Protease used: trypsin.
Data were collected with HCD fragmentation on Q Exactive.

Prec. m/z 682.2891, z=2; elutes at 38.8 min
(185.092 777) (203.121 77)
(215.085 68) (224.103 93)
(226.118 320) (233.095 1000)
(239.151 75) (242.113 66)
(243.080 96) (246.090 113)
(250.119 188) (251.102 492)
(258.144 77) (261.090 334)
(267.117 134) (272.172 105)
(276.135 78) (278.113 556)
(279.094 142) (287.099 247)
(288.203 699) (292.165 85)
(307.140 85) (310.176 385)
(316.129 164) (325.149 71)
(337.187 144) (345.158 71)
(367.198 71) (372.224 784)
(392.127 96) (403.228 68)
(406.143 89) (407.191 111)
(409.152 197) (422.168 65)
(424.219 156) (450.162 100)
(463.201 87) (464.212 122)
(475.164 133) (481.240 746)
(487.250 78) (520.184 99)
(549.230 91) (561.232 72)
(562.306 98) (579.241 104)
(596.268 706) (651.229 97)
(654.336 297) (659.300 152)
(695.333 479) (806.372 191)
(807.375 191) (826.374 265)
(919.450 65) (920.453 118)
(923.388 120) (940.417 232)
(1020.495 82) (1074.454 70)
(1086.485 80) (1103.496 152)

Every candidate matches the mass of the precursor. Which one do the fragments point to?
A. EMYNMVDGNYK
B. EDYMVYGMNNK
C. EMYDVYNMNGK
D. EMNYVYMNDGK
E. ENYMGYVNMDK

Answer: A, EMYNMVDGNYK. How many b and y ions does each candidate match? 8 for A, 0 for B, 3 for C, 3 for D and 1 for E.

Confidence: confident
Annotated peaks: 310.176 -> y2, 424.219 -> y3, 481.240 -> y4, 596.268 -> y5, 695.333 -> y6, 826.374 -> y7, 940.417 -> y8, 261.090 -> b2, 292.165 -> y2-18, 407.191 -> y3-17, 464.212 -> y4-17, 579.241 -> y5-17, 923.388 -> y8-17, 243.080 -> b2-18, 406.143 -> b3-18, 520.184 -> b4-18, 651.229 -> b5-18, 233.095 -> a2, 287.099 -> DGN internal, 345.158 -> NMV internal, 409.152 -> MYN internal, 450.162 -> DGNY internal